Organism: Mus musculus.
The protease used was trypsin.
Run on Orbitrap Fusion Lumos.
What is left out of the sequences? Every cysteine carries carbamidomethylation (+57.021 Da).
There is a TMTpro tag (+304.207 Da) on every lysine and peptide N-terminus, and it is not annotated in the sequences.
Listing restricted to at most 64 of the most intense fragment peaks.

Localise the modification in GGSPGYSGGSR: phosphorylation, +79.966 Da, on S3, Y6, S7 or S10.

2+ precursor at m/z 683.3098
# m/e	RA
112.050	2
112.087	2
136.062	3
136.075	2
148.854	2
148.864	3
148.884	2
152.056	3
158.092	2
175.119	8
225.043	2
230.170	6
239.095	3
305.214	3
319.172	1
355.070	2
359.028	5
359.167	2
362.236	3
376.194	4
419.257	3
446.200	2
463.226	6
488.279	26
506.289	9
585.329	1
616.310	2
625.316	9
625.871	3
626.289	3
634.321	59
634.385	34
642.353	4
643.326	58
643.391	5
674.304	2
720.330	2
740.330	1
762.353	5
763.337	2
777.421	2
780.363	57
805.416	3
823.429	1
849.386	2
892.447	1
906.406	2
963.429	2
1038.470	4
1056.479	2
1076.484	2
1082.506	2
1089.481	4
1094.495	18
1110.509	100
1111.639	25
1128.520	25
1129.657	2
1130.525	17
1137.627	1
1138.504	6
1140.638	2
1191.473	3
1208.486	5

The answer is S3, corresponding to GGS(+79.97)PGYSGGSR. y6 at 626.289, b5 at 740.330 and y8 at 780.363 can be explained by S3 but not by Y6. Modification at S3 explains y5 at 463.226, y6 at 626.289 and y8 at 780.363; modification at S7 does not. Ion(s) y4 at 376.194, y5 at 463.226 and y8 at 780.363: match for S3, no match for S10.

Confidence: 0.99
Peak assignments:
112.087  imm R-NH3
136.075  imm Y
158.092  y1-NH3
175.119  y1
305.214  whole tag
319.172  y3
359.167  y4-NH3
362.236  b1
376.194  y4
419.257  b2
446.200  y5-NH3
463.226  y5
488.279  b3-H3PO4
585.329  b4-H3PO4
626.289  y6
634.321  precursor-H3PO4²⁺
642.353  b5-H3PO4
674.304  precursor-H2O²⁺
740.330  b5
762.353  y8-H2O
763.337  y8-NH3
780.363  y8
805.416  b6-H3PO4
849.386  y9-H3PO4
892.447  b7-H3PO4
906.406  y10-H3PO4